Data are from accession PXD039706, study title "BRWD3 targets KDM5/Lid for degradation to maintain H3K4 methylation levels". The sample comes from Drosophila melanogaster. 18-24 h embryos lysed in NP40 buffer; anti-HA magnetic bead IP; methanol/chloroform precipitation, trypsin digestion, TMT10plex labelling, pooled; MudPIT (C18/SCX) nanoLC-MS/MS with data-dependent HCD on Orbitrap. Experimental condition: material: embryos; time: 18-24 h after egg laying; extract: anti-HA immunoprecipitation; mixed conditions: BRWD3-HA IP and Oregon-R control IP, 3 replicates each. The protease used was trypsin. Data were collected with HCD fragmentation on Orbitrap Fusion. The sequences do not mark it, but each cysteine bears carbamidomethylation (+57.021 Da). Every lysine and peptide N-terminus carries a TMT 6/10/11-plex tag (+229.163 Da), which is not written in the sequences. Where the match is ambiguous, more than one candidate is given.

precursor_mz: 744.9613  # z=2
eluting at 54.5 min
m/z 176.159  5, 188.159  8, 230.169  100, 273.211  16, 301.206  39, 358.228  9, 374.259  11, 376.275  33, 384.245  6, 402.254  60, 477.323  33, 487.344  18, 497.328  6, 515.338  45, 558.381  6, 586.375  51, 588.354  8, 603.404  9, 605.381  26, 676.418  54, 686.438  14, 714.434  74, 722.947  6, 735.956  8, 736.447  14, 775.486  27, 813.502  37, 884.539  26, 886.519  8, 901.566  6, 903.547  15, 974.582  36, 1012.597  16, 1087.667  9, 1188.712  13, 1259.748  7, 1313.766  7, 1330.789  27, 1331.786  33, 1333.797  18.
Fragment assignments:
376.275	y1
477.323	y2
605.381	y3
676.418	y4
775.486	y5
903.547	y6
974.582	y7
1087.667	y8
1188.712	y9
301.206	b1
402.254	b2
515.338	b3
586.375	b4
714.434	b5
813.502	b6
884.539	b7
1012.597	b8
588.354	y3-NH3
886.519	y6-NH3
384.245	b2-H2O
497.328	b3-H2O
273.211	a1
374.259	a2
487.344	a3
558.381	a4
686.438	a5
735.956	precursor-H2O²⁺
736.447	precursor-NH3²⁺
230.169	intact tag
Possible sequences:
- ATIAQVAQTK (confident)
Chemical formula: C60[13C]8H119N15[15N]2O19
Calculated mass: 1487.9077 Da
Precursor mass error: +0.2 ppm
Intensity explained: 86%
Backbone bonds with an ion: 9 of 9
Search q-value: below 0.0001
From protein: Phosphoacetylglucosamine mutase (nst, Q9VTZ4)
Position in protein: 392-401
Residues whose order the peaks leave open: none